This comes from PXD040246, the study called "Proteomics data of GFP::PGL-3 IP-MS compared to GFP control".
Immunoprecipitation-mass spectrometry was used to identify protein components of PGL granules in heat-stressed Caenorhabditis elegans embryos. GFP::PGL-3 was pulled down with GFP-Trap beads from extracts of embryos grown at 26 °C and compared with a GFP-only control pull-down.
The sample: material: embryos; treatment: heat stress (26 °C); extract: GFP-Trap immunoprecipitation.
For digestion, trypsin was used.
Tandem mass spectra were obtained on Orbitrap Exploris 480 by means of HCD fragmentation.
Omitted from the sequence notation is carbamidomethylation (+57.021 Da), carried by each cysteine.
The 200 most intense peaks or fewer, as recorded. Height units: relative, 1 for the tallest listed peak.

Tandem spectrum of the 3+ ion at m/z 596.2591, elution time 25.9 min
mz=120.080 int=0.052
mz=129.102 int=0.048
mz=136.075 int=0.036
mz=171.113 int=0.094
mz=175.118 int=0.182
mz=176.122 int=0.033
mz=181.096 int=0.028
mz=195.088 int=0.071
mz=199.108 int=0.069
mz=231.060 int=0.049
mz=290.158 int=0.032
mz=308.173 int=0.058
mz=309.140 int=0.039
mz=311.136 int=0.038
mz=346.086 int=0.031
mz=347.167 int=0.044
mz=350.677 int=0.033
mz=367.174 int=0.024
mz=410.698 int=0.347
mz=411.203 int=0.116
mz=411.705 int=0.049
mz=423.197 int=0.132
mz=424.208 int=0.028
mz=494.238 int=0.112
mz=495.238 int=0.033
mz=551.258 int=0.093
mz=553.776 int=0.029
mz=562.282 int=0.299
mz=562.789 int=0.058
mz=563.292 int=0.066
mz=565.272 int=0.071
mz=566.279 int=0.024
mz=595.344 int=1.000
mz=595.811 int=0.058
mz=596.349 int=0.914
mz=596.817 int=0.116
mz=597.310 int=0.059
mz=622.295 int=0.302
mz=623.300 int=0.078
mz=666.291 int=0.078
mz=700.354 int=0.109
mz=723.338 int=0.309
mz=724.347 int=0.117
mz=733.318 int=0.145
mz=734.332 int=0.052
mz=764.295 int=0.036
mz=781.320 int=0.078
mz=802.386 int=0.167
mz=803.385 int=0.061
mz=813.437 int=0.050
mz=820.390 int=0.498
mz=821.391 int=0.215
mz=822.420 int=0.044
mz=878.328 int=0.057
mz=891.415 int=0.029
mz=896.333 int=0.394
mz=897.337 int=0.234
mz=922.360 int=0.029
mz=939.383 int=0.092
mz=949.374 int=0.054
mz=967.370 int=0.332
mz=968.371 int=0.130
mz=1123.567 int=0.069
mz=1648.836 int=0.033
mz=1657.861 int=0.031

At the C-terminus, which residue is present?
R = arginine.

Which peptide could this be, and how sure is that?
HGLDQDDDAPTGAFGDR - confident, 99%

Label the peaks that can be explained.
y8 (820.390); b8 (896.333); y8^2 (410.698); b9 (967.370); y7 (723.338); y6 (622.295); b8 13C (897.337); y8 13C (821.391); y1 (175.118); y8-H2O (802.386); b4 (423.197); b9 13C (968.371); y7 13C (724.347); y8^2 13C (411.203); y4 (494.238); internal-GL (171.113); b5 (551.258); a9 (939.383); b6 (666.291); y6 13C (623.300); b7 (781.320); b2 (195.088); y5 (565.272); internal-PT (199.108); y8-H2O 13C (803.385); b3 (308.173); b8-H2O (878.328); b9-H2O (949.374); F immonium (120.080); internal-DD (231.060); y8^2 13C2 (411.705); y3 (347.167); b7-NH3 (764.295); y4 13C (495.238); y1 13C (176.122); b3-H2O (290.158); internal-DDD (346.086); y9 (891.415); internal-PT-H2O (181.096); y5 13C (566.279)

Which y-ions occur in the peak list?
y1, y3, y4, y5, y6, y7, y8 and y9.

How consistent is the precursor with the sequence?
The error is 0.0 ppm, given a calculated m/z of 596.2591.